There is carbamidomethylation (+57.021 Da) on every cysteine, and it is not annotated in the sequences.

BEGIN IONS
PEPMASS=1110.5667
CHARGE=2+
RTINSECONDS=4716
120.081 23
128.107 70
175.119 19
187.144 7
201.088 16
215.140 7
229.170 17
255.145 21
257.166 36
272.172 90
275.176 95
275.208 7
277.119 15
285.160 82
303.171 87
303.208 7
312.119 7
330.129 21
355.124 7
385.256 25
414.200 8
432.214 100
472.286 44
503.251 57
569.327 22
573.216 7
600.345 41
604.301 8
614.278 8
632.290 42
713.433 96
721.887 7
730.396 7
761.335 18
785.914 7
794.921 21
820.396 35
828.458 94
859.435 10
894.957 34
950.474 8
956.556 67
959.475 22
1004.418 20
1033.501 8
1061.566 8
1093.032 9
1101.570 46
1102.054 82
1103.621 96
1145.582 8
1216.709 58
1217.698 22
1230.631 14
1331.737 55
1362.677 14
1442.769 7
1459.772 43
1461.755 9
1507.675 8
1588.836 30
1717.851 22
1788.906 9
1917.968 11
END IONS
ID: (+42.01)-LFEAEEQDLFKDIQSLPR
Certainty: probable
Modified residues: acetylation on the N-terminus; Elemental formula: C100H154N24O33; Theoretical neutral mass: 2219.1110 Da; Error: +3.5 ppm; Intensity explained: 88%; Cleavages seen: 16 of 17; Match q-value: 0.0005; Observed mass: 2219.119 Da; Order not fixed by the main ion series: L1-F2
Peak identities:
* 175.119 = y1 +R
* 272.172 = y2 +P
* 385.256 = y3 +L
* 472.286 = y4 +S
* 600.345 = y5 +Q
* 713.433 = y6 +I
* 828.458 = y7 +D
* 956.556 = y8 +K
* 1103.621 = y9 +F
* 1216.709 = y10 +L
* 1331.737 = y11 +D
* 1459.772 = y12 +Q
* 730.396 = y12^2+
* 1588.836 = y13 +E
* 794.921 = y13^2+
* 1717.851 = y14 +E
* 859.435 = y14^2+
* 1788.906 = y15 +A
* 894.957 = y15^2+
* 1917.968 = y16 +E
* 959.475 = y16^2+
* 303.171 = b2 +(+42.01)-LF
* 432.214 = b3 +E
* 503.251 = b4 +A
* 632.290 = b5 +E
* 761.335 = b6 +E
* 1004.418 = b8 +QD
* 1507.675 = b12
* 255.145 = y2-17
* 1442.769 = y12-17
* 721.887 = y12-17^2+
* 785.914 = y13-18^2+
* 950.474 = y16-18^2+
* 285.160 = b2-18
* 414.200 = b3-18
* 614.278 = b5-18
* 128.107 = a1
* 275.176 = a2
* 604.301 = a5
* 1101.570 = prec-18^2+
* 1102.054 = prec-17^2+
* 201.088 = internal-EA
* 277.119 = internal-FE
* 312.119 = internal-EAE-18
* 330.129 = internal-EAE
* 120.081 = F immonium

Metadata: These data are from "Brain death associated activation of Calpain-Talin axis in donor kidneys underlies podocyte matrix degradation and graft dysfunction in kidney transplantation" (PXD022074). The origin of the sample is Homo sapiens. Recorded for this sample: run type: fraction series; material: kidney cortex biopsy, pooled; fraction: gel slice 12. Proteins were digested with trypsin. The measurements were made on Q Exactive HF.